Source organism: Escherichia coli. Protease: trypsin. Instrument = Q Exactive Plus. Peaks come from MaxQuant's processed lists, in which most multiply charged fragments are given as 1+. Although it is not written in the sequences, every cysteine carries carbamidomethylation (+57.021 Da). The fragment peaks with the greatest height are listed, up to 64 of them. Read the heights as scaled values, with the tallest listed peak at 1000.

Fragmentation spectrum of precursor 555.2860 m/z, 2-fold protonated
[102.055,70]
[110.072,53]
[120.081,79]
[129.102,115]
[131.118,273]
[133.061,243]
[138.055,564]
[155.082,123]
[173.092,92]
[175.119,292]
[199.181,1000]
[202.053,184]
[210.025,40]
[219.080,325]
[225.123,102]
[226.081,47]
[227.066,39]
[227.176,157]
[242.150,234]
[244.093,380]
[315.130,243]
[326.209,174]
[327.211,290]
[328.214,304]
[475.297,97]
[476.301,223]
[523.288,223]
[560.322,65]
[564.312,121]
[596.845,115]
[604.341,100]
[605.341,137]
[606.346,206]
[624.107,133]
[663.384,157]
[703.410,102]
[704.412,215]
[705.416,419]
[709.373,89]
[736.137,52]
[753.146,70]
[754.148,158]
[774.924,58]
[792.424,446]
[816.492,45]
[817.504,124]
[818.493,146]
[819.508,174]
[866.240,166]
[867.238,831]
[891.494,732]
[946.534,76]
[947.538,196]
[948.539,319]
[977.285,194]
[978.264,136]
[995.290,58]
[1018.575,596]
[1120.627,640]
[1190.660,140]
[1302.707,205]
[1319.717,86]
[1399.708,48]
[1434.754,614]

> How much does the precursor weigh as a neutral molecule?
1108.557 Da, calculated as (m/z − 1.00728) × 2.

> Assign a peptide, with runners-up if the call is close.
AM(+15.99)VEVFLER
Assignment confidence: high

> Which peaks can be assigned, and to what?
175.119 is y1, 564.312 is y4, 663.384 is y5, 792.424 is y6, 891.494 is y7, 219.080 is b2, 155.082 is b2-CH4SO, 523.288 is parent-CH4SO++, 102.055 is immonium E, 120.081 is immonium F

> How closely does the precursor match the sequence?
Expected m/z 555.2866; deviation -1.1 ppm.

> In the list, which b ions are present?
b2.

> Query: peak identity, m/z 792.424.
m/z 792.424 represents y6, namely the last 6 residues (EVFLER), charge 1+.

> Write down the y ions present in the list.
y1, y4, y5, y6 and y7.